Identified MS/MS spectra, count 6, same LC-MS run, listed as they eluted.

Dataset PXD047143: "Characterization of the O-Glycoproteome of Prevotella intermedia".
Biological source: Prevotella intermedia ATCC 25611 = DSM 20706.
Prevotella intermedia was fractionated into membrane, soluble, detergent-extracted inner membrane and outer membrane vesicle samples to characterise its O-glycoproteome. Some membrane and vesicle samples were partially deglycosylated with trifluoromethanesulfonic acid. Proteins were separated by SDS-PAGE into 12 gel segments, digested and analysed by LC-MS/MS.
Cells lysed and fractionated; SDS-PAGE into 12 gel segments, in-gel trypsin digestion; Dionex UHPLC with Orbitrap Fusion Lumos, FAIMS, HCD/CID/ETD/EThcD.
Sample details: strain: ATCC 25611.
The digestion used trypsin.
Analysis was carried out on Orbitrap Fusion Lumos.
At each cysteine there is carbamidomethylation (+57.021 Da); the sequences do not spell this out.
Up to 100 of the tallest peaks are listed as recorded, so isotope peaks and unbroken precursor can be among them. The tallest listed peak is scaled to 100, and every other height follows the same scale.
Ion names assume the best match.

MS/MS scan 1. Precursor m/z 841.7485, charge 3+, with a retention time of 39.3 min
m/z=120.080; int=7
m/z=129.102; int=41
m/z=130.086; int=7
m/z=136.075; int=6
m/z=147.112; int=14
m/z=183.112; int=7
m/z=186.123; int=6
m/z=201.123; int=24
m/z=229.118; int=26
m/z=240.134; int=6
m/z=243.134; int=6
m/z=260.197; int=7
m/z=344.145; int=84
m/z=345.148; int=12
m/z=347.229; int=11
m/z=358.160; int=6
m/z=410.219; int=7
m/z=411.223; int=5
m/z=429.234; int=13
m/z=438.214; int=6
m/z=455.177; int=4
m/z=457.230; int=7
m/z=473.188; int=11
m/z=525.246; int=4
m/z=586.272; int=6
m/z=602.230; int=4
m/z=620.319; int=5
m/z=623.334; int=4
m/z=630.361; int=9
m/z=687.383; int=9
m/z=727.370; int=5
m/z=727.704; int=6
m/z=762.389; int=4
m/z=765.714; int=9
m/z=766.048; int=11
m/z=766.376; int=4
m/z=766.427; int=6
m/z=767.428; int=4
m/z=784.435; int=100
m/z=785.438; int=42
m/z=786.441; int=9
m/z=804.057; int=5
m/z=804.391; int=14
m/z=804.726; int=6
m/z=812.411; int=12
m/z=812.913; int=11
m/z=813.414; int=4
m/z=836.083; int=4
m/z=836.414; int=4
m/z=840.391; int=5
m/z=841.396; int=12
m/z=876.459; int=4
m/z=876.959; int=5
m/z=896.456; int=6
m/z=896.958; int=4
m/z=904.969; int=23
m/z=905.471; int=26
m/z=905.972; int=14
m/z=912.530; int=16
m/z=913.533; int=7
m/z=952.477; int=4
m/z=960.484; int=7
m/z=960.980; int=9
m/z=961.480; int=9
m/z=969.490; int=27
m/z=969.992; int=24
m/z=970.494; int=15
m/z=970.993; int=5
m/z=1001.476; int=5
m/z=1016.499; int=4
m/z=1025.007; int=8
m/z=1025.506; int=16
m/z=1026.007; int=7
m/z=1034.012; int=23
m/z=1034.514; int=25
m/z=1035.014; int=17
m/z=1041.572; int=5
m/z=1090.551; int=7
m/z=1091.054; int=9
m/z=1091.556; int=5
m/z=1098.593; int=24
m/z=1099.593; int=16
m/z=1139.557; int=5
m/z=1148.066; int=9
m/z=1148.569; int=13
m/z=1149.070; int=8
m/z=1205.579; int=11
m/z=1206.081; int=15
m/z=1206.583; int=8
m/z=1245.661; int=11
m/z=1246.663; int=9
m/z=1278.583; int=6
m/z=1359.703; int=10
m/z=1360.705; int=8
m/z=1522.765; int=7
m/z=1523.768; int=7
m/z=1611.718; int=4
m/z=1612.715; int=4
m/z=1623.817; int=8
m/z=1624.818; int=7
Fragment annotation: 784.435 [y7] | 344.145 [b3] | 785.438 [y7 M+1] | 129.102 [y1-H2O] | 969.490 [y17++] | 229.118 [b2] | 905.471 [y16++ M+1] | 1034.514 [y18++ M+1] | 1098.593 [y10] | 969.992 [y17++ M+1] | 201.123 [a2] | 1034.012 [y18++] | 904.969 [y16++] | 1035.014 [y18++ M+2] | 1025.506 [y18-NH3++] | 1099.593 [y10 M+1] | 912.530 [y8] | 1206.081 [y21++ M+1] | 970.494 [y17++ M+2] | 147.112 [y1] | 804.391 [y21+++ M+1] | 905.972 [y16++ M+2] | 1148.569 [y20++ M+1] | 429.234 [a4] | 345.148 [b3 M+1] | 812.411 [y14++] | 812.913 [y14++ M+1] | 1245.661 [y11] | 766.048 [y20+++ M+1] | 347.229 [y3] | 473.188 [int DDLE] | 1205.579 [y21++] | 1359.703 [y12] | 1246.663 [y11 M+1] | 786.441 [y7 M+2] | 765.714 [y20+++] | 687.383 [y6] | 960.980 [y17-H2O++ M+1] | 1148.066 [y20++] | 961.480 [y17-H2O++ M+2] | 1091.054 [y19++ M+1] | 630.361 [y5] | 1206.583 [y21++ M+2] | 1623.817 [y14] | 1360.705 [y12 M+1] | 1149.070 [y20++ M+2] | 1025.007 [y18-H2O++] | 260.197 [y2] | 1522.765 [y13] | 1624.818 [y14 M+1] | 1026.007 [y18-NH3++ M+1] | 960.484 [y17-H2O++] | 913.533 [y8 M+1] | 1090.551 [y19++] | 457.230 [b4] | 130.086 [y1-NH3] | 120.080 [Imm-F] | 1523.768 [y13 M+1] | 358.160 [int DLE] | 243.134 [int LE] | 438.214 [int PGPW] | 727.704 [y19+++ M+1] | 186.123 [int GK] | 804.726 [y21+++ M+2] | 136.075 [Imm-Y] | 1278.583 [b11] | 766.427 [y7-H2O] | 896.456 [y16-NH3++] | 586.272 [b5] | 1091.556 [y19++ M+2] | 1041.572 [y9] | 1139.557 [y20-NH3++] | 876.959 [y15++ M+1] | 804.057 [y21+++] | 727.370 [y19+++] | 970.993 [y17++ M+3] | 1001.476 [b9] | 896.958 [y16-NH3++ M+1] | 876.459 [y15++] | 813.414 [y14++ M+2] | 1612.715 [b14 M+1] | 525.246 [int PGPWS] | 766.376 [y20+++ M+2] | 623.334 [y11++] | 1611.718 [b14] | 767.428 [y7-H2O M+1]
Match: LDDLEEGKTYNFGEKPGPWSLK
Estimated probability: 0.99

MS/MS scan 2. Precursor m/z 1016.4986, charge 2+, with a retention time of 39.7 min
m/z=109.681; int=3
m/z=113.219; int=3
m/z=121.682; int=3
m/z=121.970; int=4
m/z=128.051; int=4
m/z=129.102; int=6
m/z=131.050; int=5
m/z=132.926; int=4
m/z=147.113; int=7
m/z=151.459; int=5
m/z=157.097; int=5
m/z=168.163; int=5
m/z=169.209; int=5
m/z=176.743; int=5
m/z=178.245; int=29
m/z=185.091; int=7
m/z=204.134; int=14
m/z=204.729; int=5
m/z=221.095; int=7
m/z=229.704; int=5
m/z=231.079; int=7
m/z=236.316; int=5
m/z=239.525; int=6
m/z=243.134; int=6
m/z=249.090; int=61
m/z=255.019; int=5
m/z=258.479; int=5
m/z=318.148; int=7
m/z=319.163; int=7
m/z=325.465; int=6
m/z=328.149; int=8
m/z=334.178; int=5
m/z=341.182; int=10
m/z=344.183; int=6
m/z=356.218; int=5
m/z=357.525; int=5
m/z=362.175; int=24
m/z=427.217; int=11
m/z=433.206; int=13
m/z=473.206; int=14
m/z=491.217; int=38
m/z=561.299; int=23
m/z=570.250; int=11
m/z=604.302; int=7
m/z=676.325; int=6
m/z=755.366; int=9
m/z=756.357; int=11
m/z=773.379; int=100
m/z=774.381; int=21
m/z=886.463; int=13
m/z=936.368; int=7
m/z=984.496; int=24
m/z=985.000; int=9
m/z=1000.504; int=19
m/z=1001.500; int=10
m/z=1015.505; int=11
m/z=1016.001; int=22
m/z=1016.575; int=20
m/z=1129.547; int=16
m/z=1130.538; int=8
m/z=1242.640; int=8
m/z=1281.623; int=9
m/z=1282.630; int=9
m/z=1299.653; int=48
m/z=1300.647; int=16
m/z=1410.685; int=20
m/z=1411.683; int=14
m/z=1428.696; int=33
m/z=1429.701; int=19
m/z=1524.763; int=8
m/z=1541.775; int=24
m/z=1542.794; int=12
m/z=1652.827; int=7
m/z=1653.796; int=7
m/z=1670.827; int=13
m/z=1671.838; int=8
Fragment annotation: 773.379 [y7] | 249.090 [b2] | 1299.653 [y12] | 491.217 [b4] | 1428.696 [y13] | 1541.775 [y14] | 362.175 [b3] | 984.496 [p-CH4SO++] | 561.299 [y5] | 774.381 [y7 M+1] | 1410.685 [y13-H2O] | 1000.504 [y9] | 1429.701 [y13 M+1] | 1129.547 [y10] | 1300.647 [y12 M+1] | 1411.683 [y13-H2O M+1] | 204.134 [y2] | 473.206 [b4-H2O] | 886.463 [y8] | 1670.827 [y15] | 433.206 [y4] | 427.217 [b4-CH4SO] | 570.250 [int PDKND] | 756.357 [y7-NH3] | 1001.500 [y9 M+1] | 341.182 [int PDK] | 985.000 [p-CH4SO++ M+1] | 755.366 [y7-H2O] | 1671.838 [y15 M+1] | 1242.640 [y11] | 1524.763 [y14-NH3] | 147.113 [y1] | 319.163 [y3] | 231.079 [b2-H2O] | 1652.827 [y15-H2O] | 185.091 [b2-CH4SO] | 1653.796 [y15-NH3] | 221.095 [a2] | 604.302 [b5] | 676.325 [y6] | 344.183 [int TLE] | 129.102 [y1-H2O] | 243.134 [int LE] | 356.218 [int LEI] | 334.178 [a3]
Match: M[Oxidation]TLEIEGLENLPDKNDGK
Estimated probability: 0.99

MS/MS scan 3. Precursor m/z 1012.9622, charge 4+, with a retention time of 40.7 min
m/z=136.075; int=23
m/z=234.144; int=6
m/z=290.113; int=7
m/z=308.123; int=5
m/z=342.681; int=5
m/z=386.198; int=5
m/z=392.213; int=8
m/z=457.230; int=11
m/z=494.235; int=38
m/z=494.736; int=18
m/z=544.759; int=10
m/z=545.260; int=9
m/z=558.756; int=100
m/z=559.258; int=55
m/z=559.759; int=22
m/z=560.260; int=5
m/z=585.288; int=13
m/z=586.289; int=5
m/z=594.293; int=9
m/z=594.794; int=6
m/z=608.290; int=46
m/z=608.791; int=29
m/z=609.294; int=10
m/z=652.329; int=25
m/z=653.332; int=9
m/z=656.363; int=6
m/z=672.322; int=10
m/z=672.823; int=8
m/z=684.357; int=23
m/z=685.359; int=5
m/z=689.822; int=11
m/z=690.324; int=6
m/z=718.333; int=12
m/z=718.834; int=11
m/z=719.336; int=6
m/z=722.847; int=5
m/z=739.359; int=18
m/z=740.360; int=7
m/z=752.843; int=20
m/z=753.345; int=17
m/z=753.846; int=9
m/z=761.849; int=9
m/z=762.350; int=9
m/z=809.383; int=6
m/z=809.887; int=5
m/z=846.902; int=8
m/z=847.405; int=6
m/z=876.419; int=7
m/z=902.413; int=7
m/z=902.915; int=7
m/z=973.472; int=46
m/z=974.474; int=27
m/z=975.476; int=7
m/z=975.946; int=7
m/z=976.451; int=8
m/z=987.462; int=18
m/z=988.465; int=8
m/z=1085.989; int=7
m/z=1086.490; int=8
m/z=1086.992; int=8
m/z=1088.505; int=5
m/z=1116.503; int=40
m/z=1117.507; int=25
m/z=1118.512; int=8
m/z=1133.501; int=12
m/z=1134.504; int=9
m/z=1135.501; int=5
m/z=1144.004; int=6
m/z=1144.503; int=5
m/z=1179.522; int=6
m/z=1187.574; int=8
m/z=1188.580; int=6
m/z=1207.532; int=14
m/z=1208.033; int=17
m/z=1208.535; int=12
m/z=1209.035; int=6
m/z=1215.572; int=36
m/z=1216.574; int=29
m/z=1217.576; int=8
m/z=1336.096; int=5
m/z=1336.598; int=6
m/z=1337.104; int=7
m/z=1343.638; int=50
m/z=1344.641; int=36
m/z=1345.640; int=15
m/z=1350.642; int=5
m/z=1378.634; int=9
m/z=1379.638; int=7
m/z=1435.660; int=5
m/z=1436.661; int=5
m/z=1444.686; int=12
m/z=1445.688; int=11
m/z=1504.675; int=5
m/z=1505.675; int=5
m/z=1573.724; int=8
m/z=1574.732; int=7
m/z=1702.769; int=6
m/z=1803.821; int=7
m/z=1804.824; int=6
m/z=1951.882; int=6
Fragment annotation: 558.756 [b9++] | 559.258 [b9++ M+1] | 1343.638 [y12] | 608.290 [b10++] | 973.472 [y9] | 1116.503 [b9] | 494.235 [b8++] | 1215.572 [b10] | 1344.641 [y12 M+1] | 608.791 [b10++ M+1] | 1216.574 [b10 M+1] | 974.474 [y9 M+1] | 652.329 [y6] | 1117.507 [b9 M+1] | 684.357 [b5] | 136.075 [Imm-Y] | 559.759 [b9++ M+2] | 752.843 [b13-H2O++] | 739.359 [y7] | 494.736 [b8++ M+1] | 987.462 [b8] | 753.345 [b13-H2O++ M+1] | 1208.033 [y22++ M+1] | 1345.640 [y12 M+2] | 1207.532 [y22++] | 585.288 [b4] | 1444.686 [y13] | 718.333 [b12++] | 1133.501 [y10] | 1208.535 [y22++ M+2] | 689.822 [b11++] | 718.834 [b12++ M+1] | 457.230 [b3] | 1445.688 [y13 M+1] | 609.294 [b10++ M+2] | 672.322 [y12++] | 1134.504 [y10 M+1] | 653.332 [y6 M+1] | 761.849 [b13++] | 1378.634 [b11] | 762.350 [b13++ M+1] | 753.846 [b13-H2O++ M+2] | 1187.574 [a10] | 1217.576 [b10 M+2] | 988.465 [b8 M+1] | 1573.724 [y14] | 846.902 [b15++] | 1118.512 [b9 M+2] | 976.451 [y17++ M+1] | 672.823 [y12++ M+1] | 1086.490 [y19++ M+1] | 392.213 [y4] | 1086.992 [y19++ M+2] | 876.419 [y8] | 1574.732 [y14 M+1] | 975.946 [y17++] | 1803.821 [y16] | 1337.104 [y25++ M+2] | 975.476 [y9 M+2] | 902.413 [y16++] | 902.915 [y16++ M+1] | 740.360 [y7 M+1] | 290.113 [int YGS-H2O] | 1379.638 [b11 M+1] | 1085.989 [y19++] | 1702.769 [y15] | 847.405 [b15++ M+1] | 1188.580 [a10 M+1] | 1209.035 [y22++ M+3] | 1336.598 [y25++ M+1] | 1804.824 [y16 M+1] | 719.336 [b12++ M+2] | 809.383 [b14-H2O++] | 234.144 [y2] | 690.324 [b11++ M+1] | 656.363 [a5] | 586.289 [b4 M+1] | 685.359 [b5 M+1] | 809.887 [b14-H2O++ M+1] | 1504.675 [b13-H2O] | 1088.505 [a9] | 1505.675 [b13-H2O M+1] | 342.681 [b5++] | 1135.501 [y10 M+2] | 1350.642 [a11] | 1336.096 [y25++] | 386.198 [b6++] | 560.260 [b9++ M+3] | 1436.661 [b12 M+1] | 308.123 [int YGS] | 722.847 [y13++] | 1435.660 [b12]
Match: RYHQVSTDEVYGSLGADGYFTEETPLCPHSPYSASK
Estimated probability: 0.99

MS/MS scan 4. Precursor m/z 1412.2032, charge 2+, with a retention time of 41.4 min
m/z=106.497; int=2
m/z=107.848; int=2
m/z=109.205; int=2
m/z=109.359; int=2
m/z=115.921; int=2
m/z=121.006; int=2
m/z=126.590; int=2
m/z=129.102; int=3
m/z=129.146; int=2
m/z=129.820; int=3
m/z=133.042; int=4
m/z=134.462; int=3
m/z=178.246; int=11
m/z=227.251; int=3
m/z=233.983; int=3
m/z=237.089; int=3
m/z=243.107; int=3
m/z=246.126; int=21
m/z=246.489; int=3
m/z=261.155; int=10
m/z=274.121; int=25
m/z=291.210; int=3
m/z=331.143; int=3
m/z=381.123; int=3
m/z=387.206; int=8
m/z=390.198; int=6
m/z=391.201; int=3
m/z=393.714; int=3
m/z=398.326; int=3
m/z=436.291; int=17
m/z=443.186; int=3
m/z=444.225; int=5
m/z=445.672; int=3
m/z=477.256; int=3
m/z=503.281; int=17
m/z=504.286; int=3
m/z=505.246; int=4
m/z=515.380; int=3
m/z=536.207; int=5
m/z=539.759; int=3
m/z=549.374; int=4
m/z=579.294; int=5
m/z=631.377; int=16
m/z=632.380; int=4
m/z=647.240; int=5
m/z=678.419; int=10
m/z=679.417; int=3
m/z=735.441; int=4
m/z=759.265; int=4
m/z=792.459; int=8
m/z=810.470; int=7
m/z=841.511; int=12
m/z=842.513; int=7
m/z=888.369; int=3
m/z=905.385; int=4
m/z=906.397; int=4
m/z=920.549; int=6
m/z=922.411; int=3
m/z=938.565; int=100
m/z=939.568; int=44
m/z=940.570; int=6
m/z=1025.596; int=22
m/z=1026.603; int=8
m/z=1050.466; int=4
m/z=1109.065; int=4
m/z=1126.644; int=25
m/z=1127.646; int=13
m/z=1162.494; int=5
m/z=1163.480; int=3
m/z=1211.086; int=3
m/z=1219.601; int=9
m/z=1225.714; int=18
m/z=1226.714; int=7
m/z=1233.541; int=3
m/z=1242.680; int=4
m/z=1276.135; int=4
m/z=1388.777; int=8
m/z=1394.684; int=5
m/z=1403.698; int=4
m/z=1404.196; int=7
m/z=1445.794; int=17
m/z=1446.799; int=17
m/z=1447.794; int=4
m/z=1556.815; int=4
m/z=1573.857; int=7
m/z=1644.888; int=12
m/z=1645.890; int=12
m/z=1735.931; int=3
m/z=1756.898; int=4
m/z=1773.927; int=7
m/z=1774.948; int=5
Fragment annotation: 938.565 [y9] | 939.568 [y9 M+1] | 274.121 [b2] | 1126.644 [y11] | 1025.596 [y10] | 246.126 [a2] | 1225.714 [y12] | 436.291 [int PPLK] | 503.281 [y5] | 1445.794 [y14] | 1446.799 [y14 M+1] | 631.377 [y6] | 1127.646 [y11 M+1] | 1644.888 [y16] | 1645.890 [y16 M+1] | 841.511 [y8] | 678.419 [int PPLKLE] | 261.155 [y3] | 1026.603 [y10 M+1] | 387.206 [b3] | 1388.777 [y13] | 1773.927 [y17] | 1573.857 [y15] | 1404.196 [p-NH3++ M+1] | 842.513 [y8 M+1] | 1226.714 [y12 M+1] | 940.570 [y9 M+2] | 920.549 [y9-H2O] | 390.198 [y4] | 444.225 [b4] | 1403.698 [p-NH3++] | 905.385 [b8-NH3] | 1109.065 [y21++] | 1756.898 [y17-NH3] | 1447.794 [y14 M+2] | 549.374 [int PPLKL] | 632.380 [y6 M+1] | 133.042 [a1] | 1050.466 [b9] | 129.102 [y1-H2O] | 679.417 [int PPLKLE M+1] | 443.186 [int NQEA] | 504.286 [y5 M+1] | 391.201 [y4 M+1] | 243.107 [int NQ] | 922.411 [b8]
Match: CLIGYSNNQEAQGYVTSPPLKLEGGK
Estimated probability: 0.99

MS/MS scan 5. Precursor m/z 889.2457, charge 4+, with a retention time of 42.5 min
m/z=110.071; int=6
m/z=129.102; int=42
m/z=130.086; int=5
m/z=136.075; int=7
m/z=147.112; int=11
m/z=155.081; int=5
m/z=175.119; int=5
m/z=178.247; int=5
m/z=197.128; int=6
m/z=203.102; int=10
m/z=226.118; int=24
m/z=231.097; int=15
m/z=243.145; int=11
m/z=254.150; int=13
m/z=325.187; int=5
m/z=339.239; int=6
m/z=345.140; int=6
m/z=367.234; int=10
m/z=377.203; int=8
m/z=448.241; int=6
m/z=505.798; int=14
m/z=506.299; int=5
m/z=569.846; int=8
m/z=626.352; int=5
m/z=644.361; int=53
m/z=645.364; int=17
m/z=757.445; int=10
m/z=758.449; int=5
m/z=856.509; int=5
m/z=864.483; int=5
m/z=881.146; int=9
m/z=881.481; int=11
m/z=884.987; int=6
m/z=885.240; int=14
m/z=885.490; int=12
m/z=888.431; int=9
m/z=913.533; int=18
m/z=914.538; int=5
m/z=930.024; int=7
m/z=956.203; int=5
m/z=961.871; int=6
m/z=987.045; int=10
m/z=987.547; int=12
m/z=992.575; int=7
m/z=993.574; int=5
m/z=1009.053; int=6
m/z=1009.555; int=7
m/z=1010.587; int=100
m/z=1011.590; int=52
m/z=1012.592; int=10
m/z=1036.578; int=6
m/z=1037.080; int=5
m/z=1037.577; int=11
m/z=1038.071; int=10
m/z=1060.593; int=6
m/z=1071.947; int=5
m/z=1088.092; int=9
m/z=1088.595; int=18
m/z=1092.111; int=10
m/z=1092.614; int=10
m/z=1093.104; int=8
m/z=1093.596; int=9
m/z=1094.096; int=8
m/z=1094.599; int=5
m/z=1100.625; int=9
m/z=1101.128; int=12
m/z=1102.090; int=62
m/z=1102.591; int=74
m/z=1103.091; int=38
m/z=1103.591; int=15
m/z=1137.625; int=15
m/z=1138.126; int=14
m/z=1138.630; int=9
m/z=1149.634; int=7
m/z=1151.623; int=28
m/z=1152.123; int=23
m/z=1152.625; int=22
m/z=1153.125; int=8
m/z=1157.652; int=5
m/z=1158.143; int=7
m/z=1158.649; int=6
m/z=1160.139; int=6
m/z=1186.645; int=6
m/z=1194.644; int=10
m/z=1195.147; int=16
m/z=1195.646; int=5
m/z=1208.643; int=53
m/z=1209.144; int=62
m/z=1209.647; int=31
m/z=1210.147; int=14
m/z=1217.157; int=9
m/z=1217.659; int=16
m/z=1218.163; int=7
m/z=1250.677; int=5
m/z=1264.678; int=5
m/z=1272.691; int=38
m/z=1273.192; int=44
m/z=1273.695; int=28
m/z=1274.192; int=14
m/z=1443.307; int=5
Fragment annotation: 1010.587 [y10] | 1102.591 [b20++ M+1] | 1209.144 [b22++ M+1] | 1102.090 [b20++] | 644.361 [y6] | 1208.643 [b22++] | 1011.590 [y10 M+1] | 1273.192 [b23++ M+1] | 129.102 [y1-H2O] | 1103.091 [b20++ M+2] | 1272.691 [b23++] | 1209.647 [b22++ M+2] | 1273.695 [b23++ M+2] | 1151.623 [b21++] | 1152.123 [b21++ M+1] | 1152.625 [b21++ M+2] | 913.533 [y9] | 645.364 [y6 M+1] | 231.097 [b2] | 1103.591 [b20++ M+3] | 885.240 [p-NH3++++ M+1] | 1210.147 [b22++ M+3] | 1274.192 [b23++ M+3] | 505.798 [y10++] | 254.150 [int PGV] | 885.490 [p-NH3++++ M+2] | 881.481 [b24+++ M+1] | 147.112 [y1] | 1037.577 [b19++] | 243.145 [int NK] | 757.445 [y7] | 367.234 [int PGVI] | 1012.592 [y10 M+2] | 1038.071 [b19++ M+1] | 203.102 [a2] | 881.146 [b24+++] | 1153.125 [b21++ M+3] | 377.203 [y3] | 569.846 [y11++] | 1009.555 [b18++ M+1] | 136.075 [Imm-Y] | 992.575 [y10-H2O] | 1009.053 [b18++] | 197.128 [int PV] | 345.140 [b3] | 448.241 [y4] | 884.987 [p-NH3++++] | 506.299 [y10++ M+1] | 758.449 [y7 M+1] | 155.081 [int PG] | 130.086 [y1-NH3] | 325.187 [int NPL] | 914.538 [y9 M+1] | 856.509 [y8] | 626.352 [y6-H2O] | 993.574 [y10-H2O M+1]
Match: TENPLVSVRTSSYRITVIGEVNKPGVIPVATEK
Estimated probability: 0.99

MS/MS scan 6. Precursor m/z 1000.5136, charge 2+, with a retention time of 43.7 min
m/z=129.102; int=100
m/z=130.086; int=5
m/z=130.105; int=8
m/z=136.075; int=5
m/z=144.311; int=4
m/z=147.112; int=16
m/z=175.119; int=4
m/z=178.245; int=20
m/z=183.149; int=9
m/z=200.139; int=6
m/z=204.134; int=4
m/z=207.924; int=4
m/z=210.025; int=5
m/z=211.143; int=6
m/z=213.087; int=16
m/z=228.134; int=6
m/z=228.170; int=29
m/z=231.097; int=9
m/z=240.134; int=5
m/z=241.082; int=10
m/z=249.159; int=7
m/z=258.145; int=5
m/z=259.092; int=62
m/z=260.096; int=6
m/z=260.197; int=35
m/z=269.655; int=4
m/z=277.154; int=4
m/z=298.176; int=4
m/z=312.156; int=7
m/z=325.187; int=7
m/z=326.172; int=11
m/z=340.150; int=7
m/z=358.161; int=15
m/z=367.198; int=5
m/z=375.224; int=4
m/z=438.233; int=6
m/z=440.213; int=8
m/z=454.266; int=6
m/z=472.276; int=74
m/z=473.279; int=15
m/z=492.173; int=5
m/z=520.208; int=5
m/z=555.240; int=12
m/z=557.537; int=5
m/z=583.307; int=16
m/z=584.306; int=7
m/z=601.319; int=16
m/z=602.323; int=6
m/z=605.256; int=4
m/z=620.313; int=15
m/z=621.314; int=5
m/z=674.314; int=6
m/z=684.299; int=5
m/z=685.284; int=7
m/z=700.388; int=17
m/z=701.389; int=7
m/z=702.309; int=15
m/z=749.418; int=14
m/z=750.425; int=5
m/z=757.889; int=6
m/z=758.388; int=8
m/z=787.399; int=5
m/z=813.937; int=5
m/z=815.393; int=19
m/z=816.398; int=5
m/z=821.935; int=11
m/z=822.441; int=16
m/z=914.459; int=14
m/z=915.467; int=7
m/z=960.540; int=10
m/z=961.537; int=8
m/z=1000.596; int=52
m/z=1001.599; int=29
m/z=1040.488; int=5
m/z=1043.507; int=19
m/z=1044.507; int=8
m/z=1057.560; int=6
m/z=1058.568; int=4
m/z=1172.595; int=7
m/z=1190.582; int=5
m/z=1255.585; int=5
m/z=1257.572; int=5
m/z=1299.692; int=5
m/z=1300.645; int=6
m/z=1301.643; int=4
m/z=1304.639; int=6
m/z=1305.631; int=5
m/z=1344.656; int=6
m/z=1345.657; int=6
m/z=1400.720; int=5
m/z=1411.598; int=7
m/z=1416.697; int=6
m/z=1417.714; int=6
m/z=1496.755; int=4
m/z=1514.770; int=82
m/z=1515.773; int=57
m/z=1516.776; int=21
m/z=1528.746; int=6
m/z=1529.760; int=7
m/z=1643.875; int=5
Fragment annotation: 129.102 [y1-H2O] | 1514.770 [y13] | 472.276 [y4] | 259.092 [b2] | 1515.773 [y13 M+1] | 260.197 [y2] | 228.170 [int VK] | 1516.776 [y13 M+2] | 700.388 [y6] | 601.319 [y5] | 213.087 [int PD] | 147.112 [y1] | 822.441 [y14++ M+1] | 583.307 [b5] | 702.309 [int PLNDDF] | 473.279 [y4 M+1] | 358.161 [b3] | 555.240 [int PLNDD] | 326.172 [int VEP] | 821.935 [y14++] | 960.540 [y8] | 241.082 [b2-H2O] | 183.149 [int PL-CO] | 231.097 [a2] | 130.105 [y1-H2O M+1] | 758.388 [y13++ M+1] | 440.213 [int PLND] | 961.537 [y8 M+1] | 701.389 [y6 M+1] | 325.187 [int PLN] | 584.306 [b5 M+1] | 340.150 [b3-H2O] | 1529.760 [b13 M+1] | 1417.714 [y12] | 1304.639 [y11] | 211.143 [int PL] | 602.323 [y5 M+1] | 757.889 [y13++] | 200.139 [int LN-CO] | 454.266 [y4-H2O] | 1300.645 [b11] | 1528.746 [b13] | 1057.560 [y9-H2O] | 228.134 [int LN] | 260.096 [b2 M+1] | 1040.488 [b9] | 492.173 [int NDDF] | 1190.582 [y10] | 130.086 [y1-NH3] | 375.224 [y3] | 1301.643 [b11 M+1] | 1496.755 [y13-H2O] | 1058.568 [y9-H2O M+1]
Match: EEVKPLNDDFIVEPDLK
Estimated probability: 0.99